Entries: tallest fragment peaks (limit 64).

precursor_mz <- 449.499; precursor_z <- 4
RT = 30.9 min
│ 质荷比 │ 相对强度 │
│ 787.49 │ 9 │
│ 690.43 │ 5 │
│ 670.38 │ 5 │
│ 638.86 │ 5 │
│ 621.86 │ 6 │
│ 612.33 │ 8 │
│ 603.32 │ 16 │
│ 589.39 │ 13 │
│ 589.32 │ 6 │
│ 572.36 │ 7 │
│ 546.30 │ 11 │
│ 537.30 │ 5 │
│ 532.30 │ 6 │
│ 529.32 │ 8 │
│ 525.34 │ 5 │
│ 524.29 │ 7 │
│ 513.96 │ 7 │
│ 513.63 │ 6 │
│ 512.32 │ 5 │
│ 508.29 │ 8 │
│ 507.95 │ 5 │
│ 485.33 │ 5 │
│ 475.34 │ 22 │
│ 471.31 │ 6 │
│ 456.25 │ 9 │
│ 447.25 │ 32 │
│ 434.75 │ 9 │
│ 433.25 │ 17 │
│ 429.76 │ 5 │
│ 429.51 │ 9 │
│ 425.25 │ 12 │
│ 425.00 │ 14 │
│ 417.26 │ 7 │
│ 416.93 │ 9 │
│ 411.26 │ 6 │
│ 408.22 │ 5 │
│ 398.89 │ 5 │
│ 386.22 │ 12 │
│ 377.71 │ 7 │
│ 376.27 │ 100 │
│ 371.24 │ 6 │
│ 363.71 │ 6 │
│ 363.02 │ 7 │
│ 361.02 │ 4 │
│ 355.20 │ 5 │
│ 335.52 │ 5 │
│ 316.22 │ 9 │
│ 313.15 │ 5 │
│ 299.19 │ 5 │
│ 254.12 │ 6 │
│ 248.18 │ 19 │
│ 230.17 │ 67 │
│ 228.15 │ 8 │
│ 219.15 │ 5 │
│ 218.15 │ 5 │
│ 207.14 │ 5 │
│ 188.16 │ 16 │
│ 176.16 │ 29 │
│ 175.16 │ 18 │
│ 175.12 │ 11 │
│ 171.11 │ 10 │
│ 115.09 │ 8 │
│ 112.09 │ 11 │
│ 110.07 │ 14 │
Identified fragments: [(112.09, "Imm-R-NH3"), (228.15, "b2-H3PO4^2"), (230.17, "tag ion"), (313.15, "int(PTN)"), (376.27, "y1"), (377.71, "b5-H3PO4^2"), (425.00, "parent-H3PO4^4"), (425.25, "parent-H3PO4^4 iso1"), (475.34, "y2"), (512.32, "b3-H3PO4"), (529.32, "y7^2"), (572.36, "y3-NH3"), (589.39, "y3"), (621.86, "y9^2"), (690.43, "y4"), (787.49, "y5")]
Sequences that fit:
* (tmt)-S(ph)RGQNRPTNVK(tmt) (firm)
Formula: C66[13C]8H130N23[15N]2O24P; Calculated monoisotopic mass: 1793.9667 Da; Protein: Protein LSM14 homolog B (LSM14B, Q9BX40); Location: 233-243; Order not shown by the fragments: S1-R2, G3-Q4, N5-R6

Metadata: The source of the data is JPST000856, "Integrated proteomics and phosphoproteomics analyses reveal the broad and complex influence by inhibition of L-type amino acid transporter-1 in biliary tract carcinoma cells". The sample originates from Homo sapiens. Sample details: strain: KKU-213; material: biliary tract cancer cells; extract: IMAC phosphopeptide enrichment. Enzyme: trypsin. MS used: Q Exactive.